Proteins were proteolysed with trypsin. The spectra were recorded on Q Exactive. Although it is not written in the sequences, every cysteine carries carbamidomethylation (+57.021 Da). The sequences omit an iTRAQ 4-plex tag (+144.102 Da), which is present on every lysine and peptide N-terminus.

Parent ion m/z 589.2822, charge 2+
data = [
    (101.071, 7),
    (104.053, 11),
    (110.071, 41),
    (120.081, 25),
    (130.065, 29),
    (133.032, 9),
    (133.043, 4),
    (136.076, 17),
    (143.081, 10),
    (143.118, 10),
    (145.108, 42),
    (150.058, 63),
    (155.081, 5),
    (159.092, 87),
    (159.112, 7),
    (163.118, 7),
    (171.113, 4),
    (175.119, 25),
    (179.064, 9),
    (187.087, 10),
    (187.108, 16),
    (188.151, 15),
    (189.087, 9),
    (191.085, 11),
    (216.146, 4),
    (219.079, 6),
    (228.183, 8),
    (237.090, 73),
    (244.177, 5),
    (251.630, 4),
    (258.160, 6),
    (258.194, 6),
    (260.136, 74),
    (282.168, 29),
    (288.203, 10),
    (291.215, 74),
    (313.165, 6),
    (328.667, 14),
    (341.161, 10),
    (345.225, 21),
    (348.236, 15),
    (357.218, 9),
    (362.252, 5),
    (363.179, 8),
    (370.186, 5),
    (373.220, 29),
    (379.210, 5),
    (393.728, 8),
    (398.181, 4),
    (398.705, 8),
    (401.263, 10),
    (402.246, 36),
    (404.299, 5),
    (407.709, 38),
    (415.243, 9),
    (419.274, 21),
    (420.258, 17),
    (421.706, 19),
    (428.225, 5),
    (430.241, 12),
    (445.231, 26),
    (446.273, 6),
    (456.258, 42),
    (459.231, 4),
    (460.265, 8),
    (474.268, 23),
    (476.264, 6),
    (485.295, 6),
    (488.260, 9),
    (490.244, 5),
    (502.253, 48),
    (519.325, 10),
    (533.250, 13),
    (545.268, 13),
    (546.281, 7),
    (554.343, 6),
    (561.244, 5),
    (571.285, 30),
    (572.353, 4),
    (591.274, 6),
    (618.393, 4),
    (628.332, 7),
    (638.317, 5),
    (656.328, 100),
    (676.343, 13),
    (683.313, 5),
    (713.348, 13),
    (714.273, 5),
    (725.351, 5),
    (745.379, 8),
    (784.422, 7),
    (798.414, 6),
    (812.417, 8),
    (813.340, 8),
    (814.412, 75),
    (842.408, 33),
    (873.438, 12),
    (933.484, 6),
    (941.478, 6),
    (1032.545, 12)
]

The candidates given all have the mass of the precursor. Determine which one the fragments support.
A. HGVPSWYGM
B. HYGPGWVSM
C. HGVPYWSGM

HYGPGWVSM, candidate B. The counts of b and y ions that match are 2 for A, 10 for B and 2 for C.

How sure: 99%
Fragment ions: {"y1": 150.058, "y2": 237.090, "b1": 282.168, "b2": 445.231, "b3": 502.253, "b5": 656.328, "b5²⁺": 328.667, "b6": 842.408, "b6²⁺": 421.706, "b7": 941.478, "y2-H2O": 219.079, "y5-H2O": 561.244, "b5-H2O": 638.317, "a5": 628.332, "a6": 814.412, "int. PGW": 341.161, "int. GPGW": 398.181, "immonium M": 104.053, "immonium H": 110.071, "immonium Y": 136.076, "immonium W": 159.092, "whole tag": 145.108}